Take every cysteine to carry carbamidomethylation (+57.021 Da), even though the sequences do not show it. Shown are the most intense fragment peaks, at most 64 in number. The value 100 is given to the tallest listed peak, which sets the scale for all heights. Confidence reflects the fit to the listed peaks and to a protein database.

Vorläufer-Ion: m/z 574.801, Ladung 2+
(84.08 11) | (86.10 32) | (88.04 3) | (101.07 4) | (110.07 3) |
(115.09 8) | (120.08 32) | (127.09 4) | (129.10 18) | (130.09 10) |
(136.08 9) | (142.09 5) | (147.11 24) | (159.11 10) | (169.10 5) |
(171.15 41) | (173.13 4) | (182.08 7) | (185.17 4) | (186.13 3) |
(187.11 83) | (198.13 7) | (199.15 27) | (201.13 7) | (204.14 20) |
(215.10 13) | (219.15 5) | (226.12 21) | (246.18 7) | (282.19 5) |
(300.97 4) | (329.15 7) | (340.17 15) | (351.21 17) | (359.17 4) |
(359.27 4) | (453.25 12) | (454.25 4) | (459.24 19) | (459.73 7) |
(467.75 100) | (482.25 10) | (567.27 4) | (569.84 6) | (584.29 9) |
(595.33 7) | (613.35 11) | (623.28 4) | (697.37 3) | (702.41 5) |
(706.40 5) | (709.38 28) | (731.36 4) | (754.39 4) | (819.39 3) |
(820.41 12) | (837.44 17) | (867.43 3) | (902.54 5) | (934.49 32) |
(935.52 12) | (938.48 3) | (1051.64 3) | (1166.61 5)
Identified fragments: K-NH3 immonium (84.08), L/I immonium (86.10), a1 (88.04), Q immonium (101.07), F immonium (120.08), y1-H2O (129.10), y1-NH3 (130.09), y1 (147.11), y2-H2O (186.13), a2 (187.11), internal-PQ-CO (198.13), y2 (204.14), b2 (215.10), internal-PQ (226.12), internal-PQN (340.17), y3 (351.21), internal-PQNL (453.25), y8-NH3(2+) (459.24), y8(2+) (467.75), y4 (482.25), internal-PQNLM (584.29), y5 (595.33), y6 (709.38), internal-PQNLMF (731.36), y7-NH3 (820.41), y7 (837.44), y8 (934.49)
Peptide: DVPQNLMFGK
Confidence: very strong, 99%
Other candidates: none found
Chemical formula: C51H81N13O15S
Calculated mass: 1147.5696 Da
Share of listed intensity explained: 69%
Bond coverage: 8 of 9
Protein match: CD166 antigen (ALCAM, Q13740)
Neutral mass: 1147.587 Da
Peptide ends: one end was not made by the enzyme
Residues the ladder does not order: D1-V2

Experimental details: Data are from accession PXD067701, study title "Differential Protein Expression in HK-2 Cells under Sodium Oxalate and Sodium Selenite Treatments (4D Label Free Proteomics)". Taxonomy: Homo sapiens. Sample conditions: strain: HK-2; material: cells. Protein digestion was performed with trypsin. Fragment spectra were generated by HCD and measured on Q Exactive.